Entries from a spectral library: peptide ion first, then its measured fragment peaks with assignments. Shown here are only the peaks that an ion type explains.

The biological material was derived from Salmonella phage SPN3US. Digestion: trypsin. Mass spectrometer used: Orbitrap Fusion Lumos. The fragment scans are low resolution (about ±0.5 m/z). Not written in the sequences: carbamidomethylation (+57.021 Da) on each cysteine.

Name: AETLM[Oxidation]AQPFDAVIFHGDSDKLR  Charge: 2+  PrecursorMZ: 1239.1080
110.11 29 imm(H)
173.18 31 a2
175.12 100 y1
284.14 68 b3-H2O
302.12 100 b3
397.28 36 b4-H2O
399.28 53 y3-NH3
415.33 40 b4
416.24 97 y3
562.25 54 b5
601.38 35 y5-NH3
615.31 59 b6-H2O
618.34 71 y5
633.35 48 b6
790.39 66 y7
927.44 55 y8
1074.52 45 y9
1230.37 77 parent-H2O++
1231.07 29 parent-NH3++
1286.53 38 y11
Chance of being right: 0.99